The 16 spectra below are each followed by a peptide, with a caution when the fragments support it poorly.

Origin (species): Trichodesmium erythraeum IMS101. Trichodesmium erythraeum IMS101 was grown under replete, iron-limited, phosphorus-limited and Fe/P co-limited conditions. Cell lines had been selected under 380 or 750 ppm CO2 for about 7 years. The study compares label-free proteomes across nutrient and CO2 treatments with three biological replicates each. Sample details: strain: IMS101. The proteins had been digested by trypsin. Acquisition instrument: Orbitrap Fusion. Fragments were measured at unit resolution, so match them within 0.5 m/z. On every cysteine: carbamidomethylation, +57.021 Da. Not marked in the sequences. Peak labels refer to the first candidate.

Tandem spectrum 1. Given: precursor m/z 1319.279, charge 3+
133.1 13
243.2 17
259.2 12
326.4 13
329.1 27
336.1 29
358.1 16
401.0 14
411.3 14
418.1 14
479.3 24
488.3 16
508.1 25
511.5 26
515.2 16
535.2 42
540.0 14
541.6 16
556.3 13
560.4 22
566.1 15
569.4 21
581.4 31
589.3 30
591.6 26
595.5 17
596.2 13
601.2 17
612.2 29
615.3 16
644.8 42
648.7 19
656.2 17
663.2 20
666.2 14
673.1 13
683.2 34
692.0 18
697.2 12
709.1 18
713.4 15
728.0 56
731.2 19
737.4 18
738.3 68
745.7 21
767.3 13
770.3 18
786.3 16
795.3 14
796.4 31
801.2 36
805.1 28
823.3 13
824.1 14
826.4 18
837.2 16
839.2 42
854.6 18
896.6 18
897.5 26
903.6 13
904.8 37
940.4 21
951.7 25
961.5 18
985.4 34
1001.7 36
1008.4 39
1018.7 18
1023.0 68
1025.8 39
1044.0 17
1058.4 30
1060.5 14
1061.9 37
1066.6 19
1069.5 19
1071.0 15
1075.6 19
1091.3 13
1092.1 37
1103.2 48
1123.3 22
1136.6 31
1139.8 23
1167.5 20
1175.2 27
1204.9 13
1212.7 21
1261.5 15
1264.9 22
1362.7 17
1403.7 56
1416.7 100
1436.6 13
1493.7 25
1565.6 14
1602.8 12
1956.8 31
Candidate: not identified
Precursor neutral mass: 3954.815 Da

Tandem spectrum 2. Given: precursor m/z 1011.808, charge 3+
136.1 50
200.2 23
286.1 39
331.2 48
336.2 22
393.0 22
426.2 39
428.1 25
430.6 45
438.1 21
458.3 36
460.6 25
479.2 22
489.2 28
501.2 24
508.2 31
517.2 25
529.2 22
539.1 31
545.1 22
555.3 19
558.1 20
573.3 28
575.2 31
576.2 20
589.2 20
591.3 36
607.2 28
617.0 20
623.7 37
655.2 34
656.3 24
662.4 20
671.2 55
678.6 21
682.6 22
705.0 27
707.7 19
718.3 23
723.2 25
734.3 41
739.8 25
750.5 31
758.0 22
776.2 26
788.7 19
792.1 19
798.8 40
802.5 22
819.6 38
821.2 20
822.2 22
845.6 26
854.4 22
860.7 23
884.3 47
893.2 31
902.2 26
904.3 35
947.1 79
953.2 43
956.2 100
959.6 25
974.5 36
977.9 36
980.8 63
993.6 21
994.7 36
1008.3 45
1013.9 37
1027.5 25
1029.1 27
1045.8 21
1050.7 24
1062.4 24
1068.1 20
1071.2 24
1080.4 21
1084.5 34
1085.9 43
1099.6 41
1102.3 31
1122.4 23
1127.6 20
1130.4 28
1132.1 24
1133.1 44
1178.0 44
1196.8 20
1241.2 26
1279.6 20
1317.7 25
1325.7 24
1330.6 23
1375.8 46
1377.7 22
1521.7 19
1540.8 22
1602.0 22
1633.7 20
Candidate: unidentified
Precursor neutral mass: 3032.402 Da

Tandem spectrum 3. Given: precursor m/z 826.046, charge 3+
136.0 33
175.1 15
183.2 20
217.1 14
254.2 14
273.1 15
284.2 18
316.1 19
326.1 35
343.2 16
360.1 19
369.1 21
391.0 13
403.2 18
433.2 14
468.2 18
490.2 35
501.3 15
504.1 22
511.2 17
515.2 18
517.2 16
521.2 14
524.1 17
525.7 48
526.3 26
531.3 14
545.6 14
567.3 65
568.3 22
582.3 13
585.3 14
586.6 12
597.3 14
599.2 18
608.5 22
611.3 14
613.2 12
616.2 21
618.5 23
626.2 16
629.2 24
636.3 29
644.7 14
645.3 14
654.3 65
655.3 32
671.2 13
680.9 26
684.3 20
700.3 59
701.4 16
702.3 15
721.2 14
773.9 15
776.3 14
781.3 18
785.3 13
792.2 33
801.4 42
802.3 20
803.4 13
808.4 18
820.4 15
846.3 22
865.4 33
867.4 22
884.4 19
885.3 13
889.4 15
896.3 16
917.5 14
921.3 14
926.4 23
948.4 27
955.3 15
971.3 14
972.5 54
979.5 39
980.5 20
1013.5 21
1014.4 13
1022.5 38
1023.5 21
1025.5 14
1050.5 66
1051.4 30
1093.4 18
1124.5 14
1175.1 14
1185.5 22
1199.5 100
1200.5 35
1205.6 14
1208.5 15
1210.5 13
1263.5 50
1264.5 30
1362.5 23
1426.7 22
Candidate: no peptide assigned
Precursor neutral mass: 2475.116 Da

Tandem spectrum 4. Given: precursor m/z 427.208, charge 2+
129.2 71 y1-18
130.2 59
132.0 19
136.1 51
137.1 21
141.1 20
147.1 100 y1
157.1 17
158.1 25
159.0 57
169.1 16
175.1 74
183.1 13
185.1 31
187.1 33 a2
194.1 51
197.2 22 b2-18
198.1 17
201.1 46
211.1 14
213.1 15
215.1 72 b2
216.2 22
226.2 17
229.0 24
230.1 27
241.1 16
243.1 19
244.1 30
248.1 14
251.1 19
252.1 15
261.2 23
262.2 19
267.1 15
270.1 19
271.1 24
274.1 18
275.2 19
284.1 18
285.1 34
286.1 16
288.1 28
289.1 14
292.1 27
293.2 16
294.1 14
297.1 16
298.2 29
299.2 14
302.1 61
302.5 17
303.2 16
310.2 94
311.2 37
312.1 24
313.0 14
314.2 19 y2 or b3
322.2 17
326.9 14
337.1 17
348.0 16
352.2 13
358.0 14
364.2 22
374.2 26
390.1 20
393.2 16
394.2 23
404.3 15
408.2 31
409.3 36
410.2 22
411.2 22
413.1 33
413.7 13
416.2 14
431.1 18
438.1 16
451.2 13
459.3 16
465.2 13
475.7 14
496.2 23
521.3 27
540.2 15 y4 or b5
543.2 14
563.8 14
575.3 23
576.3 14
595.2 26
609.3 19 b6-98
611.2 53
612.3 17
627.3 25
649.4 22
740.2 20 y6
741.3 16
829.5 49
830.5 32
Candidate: LTVPES[+79.9663]K (low)
Precursor neutral mass: 852.401 Da

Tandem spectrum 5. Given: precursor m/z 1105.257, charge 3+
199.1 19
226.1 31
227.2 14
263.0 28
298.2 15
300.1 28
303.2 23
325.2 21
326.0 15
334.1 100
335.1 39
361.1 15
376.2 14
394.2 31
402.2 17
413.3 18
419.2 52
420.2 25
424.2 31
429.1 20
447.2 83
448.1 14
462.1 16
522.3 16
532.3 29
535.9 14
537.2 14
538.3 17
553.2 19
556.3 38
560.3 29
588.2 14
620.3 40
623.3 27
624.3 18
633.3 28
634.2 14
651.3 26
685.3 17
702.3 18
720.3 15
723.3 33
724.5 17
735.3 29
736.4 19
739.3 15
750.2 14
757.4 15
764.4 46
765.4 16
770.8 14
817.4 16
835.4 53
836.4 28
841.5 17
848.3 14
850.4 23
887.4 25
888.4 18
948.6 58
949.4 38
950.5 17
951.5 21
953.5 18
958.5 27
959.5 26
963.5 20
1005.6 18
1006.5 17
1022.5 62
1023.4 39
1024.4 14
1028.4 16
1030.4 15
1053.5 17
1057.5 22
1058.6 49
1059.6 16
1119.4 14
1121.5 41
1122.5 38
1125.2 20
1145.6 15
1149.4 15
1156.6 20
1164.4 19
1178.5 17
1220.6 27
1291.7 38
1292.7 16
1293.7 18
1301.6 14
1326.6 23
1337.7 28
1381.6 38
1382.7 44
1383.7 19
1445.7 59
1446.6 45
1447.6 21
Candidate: unidentified
Precursor neutral mass: 3312.749 Da

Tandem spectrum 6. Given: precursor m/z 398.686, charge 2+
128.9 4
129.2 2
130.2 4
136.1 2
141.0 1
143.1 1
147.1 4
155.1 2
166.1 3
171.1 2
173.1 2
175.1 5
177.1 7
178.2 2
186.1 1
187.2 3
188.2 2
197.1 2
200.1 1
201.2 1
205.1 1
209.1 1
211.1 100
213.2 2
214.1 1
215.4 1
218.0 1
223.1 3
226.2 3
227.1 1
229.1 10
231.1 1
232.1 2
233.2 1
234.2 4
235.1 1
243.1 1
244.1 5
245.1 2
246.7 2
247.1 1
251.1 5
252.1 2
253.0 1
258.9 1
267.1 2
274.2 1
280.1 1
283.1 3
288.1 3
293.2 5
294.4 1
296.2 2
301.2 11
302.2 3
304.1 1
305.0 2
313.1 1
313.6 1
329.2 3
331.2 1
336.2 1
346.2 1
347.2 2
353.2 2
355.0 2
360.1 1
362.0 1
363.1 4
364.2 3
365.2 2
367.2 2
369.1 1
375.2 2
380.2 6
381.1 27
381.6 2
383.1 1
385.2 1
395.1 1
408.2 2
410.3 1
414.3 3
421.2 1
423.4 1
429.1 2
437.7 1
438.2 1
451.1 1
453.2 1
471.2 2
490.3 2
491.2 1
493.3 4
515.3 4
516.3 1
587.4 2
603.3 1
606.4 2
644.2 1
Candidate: unassigned
Precursor neutral mass: 795.357 Da

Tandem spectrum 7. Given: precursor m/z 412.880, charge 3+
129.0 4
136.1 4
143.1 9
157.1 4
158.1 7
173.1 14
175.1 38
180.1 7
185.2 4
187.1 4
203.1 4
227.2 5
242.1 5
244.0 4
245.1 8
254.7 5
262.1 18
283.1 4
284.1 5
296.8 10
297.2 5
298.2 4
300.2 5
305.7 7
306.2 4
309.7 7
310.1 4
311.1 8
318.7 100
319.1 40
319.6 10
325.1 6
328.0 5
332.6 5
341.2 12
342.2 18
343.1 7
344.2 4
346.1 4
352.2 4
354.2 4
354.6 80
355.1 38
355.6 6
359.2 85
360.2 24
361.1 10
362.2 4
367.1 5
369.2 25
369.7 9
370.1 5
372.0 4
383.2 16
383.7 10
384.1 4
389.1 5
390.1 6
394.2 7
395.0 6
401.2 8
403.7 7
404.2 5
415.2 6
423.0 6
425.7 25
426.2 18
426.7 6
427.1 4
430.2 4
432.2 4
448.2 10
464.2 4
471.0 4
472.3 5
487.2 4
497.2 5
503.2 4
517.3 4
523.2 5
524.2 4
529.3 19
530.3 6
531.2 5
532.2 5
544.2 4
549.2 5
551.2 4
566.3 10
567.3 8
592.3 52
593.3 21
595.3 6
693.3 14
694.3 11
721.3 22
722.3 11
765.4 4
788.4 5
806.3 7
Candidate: unidentified
Precursor neutral mass: 1235.618 Da

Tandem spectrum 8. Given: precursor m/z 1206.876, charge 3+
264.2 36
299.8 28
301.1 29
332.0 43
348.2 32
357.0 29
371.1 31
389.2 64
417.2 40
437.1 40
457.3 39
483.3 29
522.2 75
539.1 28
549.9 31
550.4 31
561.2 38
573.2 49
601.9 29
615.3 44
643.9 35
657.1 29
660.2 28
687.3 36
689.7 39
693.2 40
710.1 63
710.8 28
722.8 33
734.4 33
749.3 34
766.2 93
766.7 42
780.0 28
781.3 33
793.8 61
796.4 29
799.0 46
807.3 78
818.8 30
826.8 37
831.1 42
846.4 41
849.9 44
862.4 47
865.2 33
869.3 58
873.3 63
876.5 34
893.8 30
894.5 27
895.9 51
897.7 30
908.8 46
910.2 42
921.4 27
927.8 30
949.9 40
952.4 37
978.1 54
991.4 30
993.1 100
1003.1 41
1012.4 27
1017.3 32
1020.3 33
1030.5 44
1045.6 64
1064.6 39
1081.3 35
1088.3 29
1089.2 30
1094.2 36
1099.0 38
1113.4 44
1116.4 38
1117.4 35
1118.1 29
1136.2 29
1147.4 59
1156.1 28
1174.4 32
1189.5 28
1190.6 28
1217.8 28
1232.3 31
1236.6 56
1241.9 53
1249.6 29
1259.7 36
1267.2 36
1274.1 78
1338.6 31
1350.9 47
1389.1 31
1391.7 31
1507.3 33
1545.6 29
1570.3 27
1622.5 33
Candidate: none found
Precursor neutral mass: 3617.606 Da

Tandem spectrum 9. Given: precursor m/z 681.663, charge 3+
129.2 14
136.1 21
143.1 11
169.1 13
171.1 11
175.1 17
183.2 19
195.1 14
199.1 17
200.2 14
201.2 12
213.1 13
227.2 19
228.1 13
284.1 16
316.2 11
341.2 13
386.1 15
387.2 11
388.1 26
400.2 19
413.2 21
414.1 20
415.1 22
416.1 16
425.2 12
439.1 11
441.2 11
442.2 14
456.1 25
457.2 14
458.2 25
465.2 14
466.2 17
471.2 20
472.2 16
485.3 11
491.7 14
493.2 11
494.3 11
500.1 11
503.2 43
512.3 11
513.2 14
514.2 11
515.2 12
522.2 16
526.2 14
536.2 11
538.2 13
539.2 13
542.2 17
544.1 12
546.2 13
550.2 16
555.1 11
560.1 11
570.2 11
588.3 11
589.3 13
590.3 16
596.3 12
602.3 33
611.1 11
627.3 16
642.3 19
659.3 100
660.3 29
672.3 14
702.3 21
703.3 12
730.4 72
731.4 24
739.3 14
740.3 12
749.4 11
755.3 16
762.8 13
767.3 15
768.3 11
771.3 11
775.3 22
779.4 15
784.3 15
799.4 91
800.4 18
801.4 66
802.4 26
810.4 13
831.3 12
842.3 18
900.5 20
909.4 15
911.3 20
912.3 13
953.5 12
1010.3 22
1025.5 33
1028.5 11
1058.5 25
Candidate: unidentified
Precursor neutral mass: 2041.967 Da

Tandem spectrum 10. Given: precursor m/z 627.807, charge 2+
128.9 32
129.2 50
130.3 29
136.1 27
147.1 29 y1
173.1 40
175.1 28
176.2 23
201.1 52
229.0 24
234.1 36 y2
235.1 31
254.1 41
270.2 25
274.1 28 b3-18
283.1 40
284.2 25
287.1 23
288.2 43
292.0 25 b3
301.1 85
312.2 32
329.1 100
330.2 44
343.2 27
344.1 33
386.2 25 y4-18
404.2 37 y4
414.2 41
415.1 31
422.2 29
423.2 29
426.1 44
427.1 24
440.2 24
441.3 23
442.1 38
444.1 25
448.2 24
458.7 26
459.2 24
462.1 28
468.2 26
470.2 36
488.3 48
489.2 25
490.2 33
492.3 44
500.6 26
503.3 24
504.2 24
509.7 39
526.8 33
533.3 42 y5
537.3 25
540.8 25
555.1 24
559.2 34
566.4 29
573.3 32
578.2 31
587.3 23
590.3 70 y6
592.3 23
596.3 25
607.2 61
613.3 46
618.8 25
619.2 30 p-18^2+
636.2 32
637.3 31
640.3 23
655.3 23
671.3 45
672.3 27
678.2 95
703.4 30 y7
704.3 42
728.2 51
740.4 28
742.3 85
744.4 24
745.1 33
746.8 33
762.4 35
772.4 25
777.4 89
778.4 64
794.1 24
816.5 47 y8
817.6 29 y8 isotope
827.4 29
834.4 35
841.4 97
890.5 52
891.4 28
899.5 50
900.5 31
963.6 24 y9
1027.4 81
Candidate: GSM[+15.9949]M[+15.9949]LLGEGISK (very high)
Modifications: oxidation on M3 and oxidation on M4
Taxon: Trichodesmium erythraeum
Precursor neutral mass: 1253.599 Da
Order taken from the database: G1-M3, G9-I10

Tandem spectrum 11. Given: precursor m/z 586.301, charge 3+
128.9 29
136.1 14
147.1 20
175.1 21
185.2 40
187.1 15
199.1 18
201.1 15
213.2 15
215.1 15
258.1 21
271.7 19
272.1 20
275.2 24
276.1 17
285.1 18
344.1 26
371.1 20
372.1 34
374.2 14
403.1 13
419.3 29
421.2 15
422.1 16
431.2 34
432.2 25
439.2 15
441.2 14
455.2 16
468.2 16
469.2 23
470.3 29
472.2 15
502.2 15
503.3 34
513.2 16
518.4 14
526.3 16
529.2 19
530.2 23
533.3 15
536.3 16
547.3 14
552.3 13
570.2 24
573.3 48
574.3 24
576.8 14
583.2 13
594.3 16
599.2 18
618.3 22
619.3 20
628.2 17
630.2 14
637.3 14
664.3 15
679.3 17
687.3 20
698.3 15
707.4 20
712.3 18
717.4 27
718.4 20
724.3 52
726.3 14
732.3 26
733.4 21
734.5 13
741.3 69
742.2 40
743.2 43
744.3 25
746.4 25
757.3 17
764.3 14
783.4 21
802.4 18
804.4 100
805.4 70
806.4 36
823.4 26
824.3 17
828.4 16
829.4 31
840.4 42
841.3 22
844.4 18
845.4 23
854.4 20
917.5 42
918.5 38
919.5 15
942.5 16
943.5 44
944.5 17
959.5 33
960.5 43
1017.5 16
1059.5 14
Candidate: unknown
Precursor neutral mass: 1755.881 Da

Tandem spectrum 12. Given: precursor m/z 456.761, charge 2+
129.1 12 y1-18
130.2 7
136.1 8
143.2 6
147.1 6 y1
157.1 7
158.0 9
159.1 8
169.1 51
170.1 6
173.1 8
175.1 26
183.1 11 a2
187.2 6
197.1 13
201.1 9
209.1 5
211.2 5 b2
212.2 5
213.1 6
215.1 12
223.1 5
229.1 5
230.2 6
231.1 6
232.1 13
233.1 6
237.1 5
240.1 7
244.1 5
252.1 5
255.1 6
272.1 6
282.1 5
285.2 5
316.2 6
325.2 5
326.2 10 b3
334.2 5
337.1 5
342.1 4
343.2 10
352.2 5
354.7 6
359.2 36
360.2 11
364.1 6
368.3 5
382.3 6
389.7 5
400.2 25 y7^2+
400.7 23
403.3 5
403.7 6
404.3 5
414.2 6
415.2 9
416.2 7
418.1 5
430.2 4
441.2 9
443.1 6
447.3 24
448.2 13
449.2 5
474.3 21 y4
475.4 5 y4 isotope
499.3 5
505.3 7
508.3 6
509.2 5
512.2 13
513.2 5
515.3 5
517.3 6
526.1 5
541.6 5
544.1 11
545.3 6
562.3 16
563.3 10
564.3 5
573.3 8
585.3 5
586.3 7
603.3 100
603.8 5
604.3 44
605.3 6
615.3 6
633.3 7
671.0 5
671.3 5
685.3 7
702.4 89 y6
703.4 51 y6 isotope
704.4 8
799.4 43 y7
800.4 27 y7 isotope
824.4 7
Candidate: LPDLVNNK (very low)
Precursor neutral mass: 911.507 Da

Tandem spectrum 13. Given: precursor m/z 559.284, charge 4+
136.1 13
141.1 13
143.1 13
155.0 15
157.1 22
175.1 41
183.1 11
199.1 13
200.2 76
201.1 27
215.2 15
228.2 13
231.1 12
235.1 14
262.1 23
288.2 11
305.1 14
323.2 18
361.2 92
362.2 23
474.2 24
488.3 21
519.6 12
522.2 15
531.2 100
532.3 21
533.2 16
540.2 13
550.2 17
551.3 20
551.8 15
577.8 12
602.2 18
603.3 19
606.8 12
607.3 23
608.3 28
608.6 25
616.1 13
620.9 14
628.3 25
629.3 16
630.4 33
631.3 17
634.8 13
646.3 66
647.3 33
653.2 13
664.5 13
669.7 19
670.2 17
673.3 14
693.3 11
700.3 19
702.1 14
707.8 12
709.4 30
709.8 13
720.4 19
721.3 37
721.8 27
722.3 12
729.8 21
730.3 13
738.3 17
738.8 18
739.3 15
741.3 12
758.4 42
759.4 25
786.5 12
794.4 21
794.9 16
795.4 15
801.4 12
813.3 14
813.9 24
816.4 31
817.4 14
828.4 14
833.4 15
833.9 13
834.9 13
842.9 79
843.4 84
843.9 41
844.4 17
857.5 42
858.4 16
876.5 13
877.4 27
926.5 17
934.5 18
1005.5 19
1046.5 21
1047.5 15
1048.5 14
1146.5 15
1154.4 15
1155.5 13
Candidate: unknown
Precursor neutral mass: 2233.107 Da

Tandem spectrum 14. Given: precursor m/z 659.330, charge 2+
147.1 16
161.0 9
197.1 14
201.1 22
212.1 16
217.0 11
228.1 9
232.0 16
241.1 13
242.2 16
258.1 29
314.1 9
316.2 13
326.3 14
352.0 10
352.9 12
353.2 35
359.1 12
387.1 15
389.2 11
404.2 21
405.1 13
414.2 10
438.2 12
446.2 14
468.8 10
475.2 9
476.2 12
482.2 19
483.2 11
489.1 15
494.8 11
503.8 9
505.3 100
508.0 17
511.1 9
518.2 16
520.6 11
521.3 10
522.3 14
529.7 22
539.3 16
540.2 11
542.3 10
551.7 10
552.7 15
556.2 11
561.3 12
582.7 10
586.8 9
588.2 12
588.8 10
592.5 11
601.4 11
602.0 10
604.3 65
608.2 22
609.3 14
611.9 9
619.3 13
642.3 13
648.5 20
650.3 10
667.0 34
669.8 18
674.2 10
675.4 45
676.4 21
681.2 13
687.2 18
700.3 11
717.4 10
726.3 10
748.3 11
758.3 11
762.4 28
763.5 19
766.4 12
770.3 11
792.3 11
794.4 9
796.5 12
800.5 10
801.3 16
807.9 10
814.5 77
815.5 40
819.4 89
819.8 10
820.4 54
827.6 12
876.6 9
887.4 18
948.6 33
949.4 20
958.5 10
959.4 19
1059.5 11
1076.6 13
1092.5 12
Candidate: unassigned
Precursor neutral mass: 1316.645 Da

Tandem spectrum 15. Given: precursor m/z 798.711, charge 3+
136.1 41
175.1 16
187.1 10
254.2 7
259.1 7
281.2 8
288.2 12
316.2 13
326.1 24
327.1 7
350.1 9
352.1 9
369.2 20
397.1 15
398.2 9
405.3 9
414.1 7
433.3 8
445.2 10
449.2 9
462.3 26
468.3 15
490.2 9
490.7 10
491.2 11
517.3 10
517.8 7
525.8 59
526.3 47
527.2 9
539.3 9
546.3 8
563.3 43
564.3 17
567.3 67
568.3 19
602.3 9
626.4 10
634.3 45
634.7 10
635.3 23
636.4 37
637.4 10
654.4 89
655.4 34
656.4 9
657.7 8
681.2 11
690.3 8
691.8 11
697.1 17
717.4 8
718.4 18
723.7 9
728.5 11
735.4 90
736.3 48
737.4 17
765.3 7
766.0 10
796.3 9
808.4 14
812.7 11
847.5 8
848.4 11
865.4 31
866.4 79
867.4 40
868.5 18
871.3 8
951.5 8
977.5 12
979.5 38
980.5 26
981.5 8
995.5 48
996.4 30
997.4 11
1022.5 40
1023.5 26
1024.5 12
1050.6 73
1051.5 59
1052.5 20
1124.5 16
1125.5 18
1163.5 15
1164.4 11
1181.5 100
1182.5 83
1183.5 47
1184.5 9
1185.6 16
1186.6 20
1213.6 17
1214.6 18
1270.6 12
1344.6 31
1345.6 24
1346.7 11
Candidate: unidentified
Precursor neutral mass: 2393.111 Da

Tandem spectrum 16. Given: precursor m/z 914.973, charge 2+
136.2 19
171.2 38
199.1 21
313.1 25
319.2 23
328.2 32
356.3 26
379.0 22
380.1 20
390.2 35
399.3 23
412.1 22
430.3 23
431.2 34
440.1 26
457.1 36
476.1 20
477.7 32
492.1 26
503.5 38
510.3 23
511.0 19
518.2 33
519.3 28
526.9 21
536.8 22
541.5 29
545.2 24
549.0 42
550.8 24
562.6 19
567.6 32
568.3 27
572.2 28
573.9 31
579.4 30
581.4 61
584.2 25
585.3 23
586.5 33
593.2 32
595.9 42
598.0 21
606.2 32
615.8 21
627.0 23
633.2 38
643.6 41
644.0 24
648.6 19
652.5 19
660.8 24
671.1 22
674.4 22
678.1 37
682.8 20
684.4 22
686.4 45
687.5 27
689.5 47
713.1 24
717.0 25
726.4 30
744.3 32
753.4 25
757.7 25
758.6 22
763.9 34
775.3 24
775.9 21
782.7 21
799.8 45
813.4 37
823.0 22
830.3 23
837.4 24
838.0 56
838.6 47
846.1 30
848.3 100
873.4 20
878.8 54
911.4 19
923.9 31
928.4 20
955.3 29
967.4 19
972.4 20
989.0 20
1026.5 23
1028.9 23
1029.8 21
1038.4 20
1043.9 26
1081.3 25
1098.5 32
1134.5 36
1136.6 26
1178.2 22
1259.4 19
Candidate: no reliable match
Precursor neutral mass: 1827.931 Da